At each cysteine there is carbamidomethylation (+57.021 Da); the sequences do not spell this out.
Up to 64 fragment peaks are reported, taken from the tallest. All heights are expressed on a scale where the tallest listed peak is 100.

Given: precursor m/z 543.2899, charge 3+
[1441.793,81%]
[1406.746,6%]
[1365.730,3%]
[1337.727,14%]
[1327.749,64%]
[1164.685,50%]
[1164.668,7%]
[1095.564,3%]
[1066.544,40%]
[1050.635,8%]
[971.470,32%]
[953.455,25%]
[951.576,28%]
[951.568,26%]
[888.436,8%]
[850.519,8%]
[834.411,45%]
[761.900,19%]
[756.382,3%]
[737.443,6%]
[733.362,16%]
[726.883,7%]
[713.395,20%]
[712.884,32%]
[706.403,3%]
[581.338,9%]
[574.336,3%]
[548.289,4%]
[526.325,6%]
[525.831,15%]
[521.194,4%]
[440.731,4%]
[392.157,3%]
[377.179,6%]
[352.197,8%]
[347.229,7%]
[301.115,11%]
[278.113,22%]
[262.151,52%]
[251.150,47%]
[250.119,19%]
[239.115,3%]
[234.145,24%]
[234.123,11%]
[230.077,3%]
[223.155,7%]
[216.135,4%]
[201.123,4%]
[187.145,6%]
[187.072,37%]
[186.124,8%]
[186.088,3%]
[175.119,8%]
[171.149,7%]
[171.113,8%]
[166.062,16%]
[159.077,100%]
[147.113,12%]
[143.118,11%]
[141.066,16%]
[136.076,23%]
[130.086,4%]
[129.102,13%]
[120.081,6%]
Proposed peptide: DANYNVTLRPHISK
Assignment confidence: 0.99
Could also be: none
Formula: C71H114N22O22
Error: +0.0 ppm
Share of listed intensity explained: 57%
Neutral mass: 1626.848 Da
Residues the ladder does not order: D1-A2, P10-H11
Ion assignments:
[1441.793,81%] y12
[1406.746,6%] unknown
[1365.730,3%] unknown
[1337.727,14%] unknown
[1327.749,64%] y11
[1164.685,50%] y10
[1164.668,7%] unknown
[1095.564,3%] unknown
[1066.544,40%] unknown
[1050.635,8%] y9
[971.470,32%] unknown
[953.455,25%] unknown
[951.576,28%] y8
[951.568,26%] unknown
[888.436,8%] unknown
[850.519,8%] y7
[834.411,45%] unknown
[761.900,19%] unknown
[756.382,3%] unknown
[737.443,6%] y6
[733.362,16%] unknown
[726.883,7%] unknown
[713.395,20%] unknown
[712.884,32%] y12-NH3++
[706.403,3%] unknown
[581.338,9%] y5
[574.336,3%] y10-NH3++
[548.289,4%] unknown
[526.325,6%] unknown
[525.831,15%] unknown
[521.194,4%] unknown
[440.731,4%] unknown
[392.157,3%] NYN internal
[377.179,6%] unknown
[352.197,8%] unknown
[347.229,7%] y3
[301.115,11%] b3
[278.113,22%] NY internal
[262.151,52%] unknown
[251.150,47%] HI internal
[250.119,19%] NY-CO internal
[239.115,3%] unknown
[234.145,24%] y2
[234.123,11%] unknown
[230.077,3%] unknown
[223.155,7%] HI-CO internal
[216.135,4%] y2-H2O
[201.123,4%] VT internal
[187.145,6%] unknown
[187.072,37%] b2
[186.124,8%] unknown
[186.088,3%] AN internal
[175.119,8%] unknown
[171.149,7%] unknown
[171.113,8%] unknown
[166.062,16%] unknown
[159.077,100%] a2
[147.113,12%] y1
[143.118,11%] unknown
[141.066,16%] unknown
[136.076,23%] Y immonium
[130.086,4%] y1-NH3
[129.102,13%] y1-H2O
[120.081,6%] unknown

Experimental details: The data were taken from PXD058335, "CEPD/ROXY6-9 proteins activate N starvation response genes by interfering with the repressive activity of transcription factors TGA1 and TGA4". Source species: Arabidopsis thaliana. Roots labeled with 150 µM biotin for 1 h; streptavidin bead enrichment of biotinylated proteins, SDS-PAGE in-gel trypsin digest, C18 StageTip cleanup; nanoLC-MS/MS on Q Exactive HF, DDA top10 HCD. Conditions of this sample: strain: Col-0; material: root; treatment: biotin 150 µM, 1 h; extract: streptavidin pull-down of biotinylated proteins. The peptides result from digestion with trypsin. Instrument used: Q Exactive HF. Where isotope peaks gave a fragment's charge, it was converted to its singly charged m/z.